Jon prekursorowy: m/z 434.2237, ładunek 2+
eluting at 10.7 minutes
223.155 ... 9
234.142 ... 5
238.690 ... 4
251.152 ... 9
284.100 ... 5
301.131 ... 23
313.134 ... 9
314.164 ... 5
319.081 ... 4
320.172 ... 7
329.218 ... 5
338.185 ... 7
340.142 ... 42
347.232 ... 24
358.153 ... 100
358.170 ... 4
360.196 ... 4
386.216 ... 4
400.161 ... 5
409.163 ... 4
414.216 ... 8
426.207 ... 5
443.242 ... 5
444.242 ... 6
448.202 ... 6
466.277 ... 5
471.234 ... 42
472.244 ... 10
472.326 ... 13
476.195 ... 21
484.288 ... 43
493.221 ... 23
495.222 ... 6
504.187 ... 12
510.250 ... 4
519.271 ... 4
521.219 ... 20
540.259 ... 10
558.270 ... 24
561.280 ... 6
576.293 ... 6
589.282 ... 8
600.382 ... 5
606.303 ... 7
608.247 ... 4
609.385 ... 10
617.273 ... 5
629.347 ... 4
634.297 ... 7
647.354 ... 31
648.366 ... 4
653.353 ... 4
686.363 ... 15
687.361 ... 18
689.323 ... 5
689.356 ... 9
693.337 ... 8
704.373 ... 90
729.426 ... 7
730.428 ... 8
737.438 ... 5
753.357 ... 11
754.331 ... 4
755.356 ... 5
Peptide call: YGYHISK (confidence 0.99)
Modifications: none | Formula: C41H58N10O11 | Calculated monoisotopic mass: 866.4287 Da | Intensity explained: 53% | Cleavages seen: 5 of 6 | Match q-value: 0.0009 | Measured neutral mass: 866.433 Da | Order not shown by the fragments: S6-K7
Ion assignments:
- internal-GYH, 358.153
- y6, 704.373
- y4, 484.288
- internal-GYHI, 471.234
- y5, 647.354
- y3, 347.232
- a4, 493.221
- b4, 521.219
- y6-H2O, 686.363
- internal-YHI, 414.216
- a5, 606.303
- internal-HIS-H2O, 320.172
- b5, 634.297
- internal-HIS, 338.185
- y2, 234.142
- y4-H2O, 466.277
- y3-H2O, 329.218
- y5-H2O, 629.347

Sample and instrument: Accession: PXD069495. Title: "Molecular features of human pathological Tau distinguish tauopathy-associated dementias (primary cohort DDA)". Biological source: Homo sapiens. Conditions of this sample: material: cerebral cortex; clinical group: chronic traumatic encephalopathy; extract: sarkosyl-insoluble fraction. The peptides result from digestion with trypsin. Instrument: timsTOF Pro.